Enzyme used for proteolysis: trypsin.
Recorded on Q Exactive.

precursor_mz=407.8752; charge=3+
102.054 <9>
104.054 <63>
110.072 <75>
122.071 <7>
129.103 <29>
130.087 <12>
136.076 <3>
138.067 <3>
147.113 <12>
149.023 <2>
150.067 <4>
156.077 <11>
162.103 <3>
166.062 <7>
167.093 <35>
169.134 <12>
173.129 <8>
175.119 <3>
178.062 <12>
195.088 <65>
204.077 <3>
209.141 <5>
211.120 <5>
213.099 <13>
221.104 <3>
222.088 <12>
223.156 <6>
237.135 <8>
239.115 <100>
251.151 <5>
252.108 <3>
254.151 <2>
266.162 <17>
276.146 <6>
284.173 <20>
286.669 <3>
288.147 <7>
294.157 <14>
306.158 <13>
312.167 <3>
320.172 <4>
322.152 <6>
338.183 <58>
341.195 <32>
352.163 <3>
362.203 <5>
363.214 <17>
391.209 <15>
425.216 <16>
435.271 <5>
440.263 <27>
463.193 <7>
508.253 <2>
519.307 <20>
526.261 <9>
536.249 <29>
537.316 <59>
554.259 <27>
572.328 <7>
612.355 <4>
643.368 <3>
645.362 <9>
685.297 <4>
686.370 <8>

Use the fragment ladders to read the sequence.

Precursor: m/z 407.8752; charge: 3+; neutral mass: 1220.604 Da.

y ions, from the C-terminus, starting at water plus a proton (19.018):
y1 147.113: +128.095 = K
y2 284.173: +137.060 = H
y3 341.195: +57.022 = G
y4 440.263: +99.068 = V
y5 537.316: +97.053 = P
The gap from the last y ion to the whole peptide (MH+) is 684.30, which corresponds to a gap, left open

From a start of one proton (1.007), the b ions read from the N-terminal end:
b2 239.115: +238.108 = a gap consistent with H + T
b3 338.183: +99.068 = V
b4 425.216: +87.033 = S
b5 554.259: +129.043 = E
b6 685.297: +131.038 = M

That gives [238.108]VSEMPVGHK; these steps do not settle the rest.

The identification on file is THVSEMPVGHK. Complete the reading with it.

Gap 238.108 -> TH (238.107)
Peptide mass: 1220.597 Da (calculated).

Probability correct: 99%
Identified fragments:
- 102.05: imm. E
- 104.05: imm. M
- 110.07: imm. H
- 129.10: y1-H2O
- 130.09: y1-NH3
- 147.11: y1
- 167.09: int. GH-CO
- 195.09: int. GH
- 209.14: int. HV-CO
- 211.12: a2
- 221.10: b2-H2O
- 237.14: int. HV
- 239.12: b2
- 254.15: int. PVG
- 266.16: y2-H2O
- 284.17: y2
- 294.16: int. VGH
- 320.17: b3-H2O
- 338.18: b3
- 341.20: y3
- 391.21: int. PVGH
- 425.22: b4
- 440.26: y4
- 526.26: a5
- 536.25: b5-H2O
- 537.32: y5
- 554.26: b5
- 685.30: b6